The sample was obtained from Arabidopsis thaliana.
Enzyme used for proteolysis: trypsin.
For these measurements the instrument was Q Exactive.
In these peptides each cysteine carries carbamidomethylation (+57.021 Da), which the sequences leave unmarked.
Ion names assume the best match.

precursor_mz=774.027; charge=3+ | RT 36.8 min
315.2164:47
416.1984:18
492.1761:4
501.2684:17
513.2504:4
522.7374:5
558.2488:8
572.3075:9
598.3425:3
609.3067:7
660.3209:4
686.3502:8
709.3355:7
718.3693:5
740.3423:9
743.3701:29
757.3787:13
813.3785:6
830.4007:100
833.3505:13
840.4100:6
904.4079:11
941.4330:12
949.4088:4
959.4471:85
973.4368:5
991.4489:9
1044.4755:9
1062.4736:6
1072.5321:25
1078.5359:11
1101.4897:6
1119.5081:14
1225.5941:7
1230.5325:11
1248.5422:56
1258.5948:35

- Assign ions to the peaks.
  416.20,b4+
501.27,y5+
513.25,b5+
572.31,y6+
609.31,b6-NH3+
686.35,y7+
740.34,b7-NH3+
743.37,y8+
757.38,b7+
813.38,y9-NH3+
830.40,y9+
840.41,b8-CH4SO+
904.41,b8+
941.43,y10-H2O+
959.45,y10+
973.44,b9-H2O+
991.45,b9+
1044.48,b10-H2O+
1062.47,b10+
1072.53,y11+
1101.49,b11-H2O+
1119.51,b11+
1230.53,b12-H2O+
1248.54,b12+
1258.59,y13+

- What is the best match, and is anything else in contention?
  MGINPIMM[Oxidation]SAGELESGNAGEPAK
Chance of being right: 90%
Competing matches: MGINPIM[Oxidation]MSAGELESGNAGEPAK (confidence 5%)

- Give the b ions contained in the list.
  b4, b5, b7, b8, b9, b10, b11 and b12.

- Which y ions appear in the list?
  y5, y6, y7, y8, y9, y10, y11 and y13.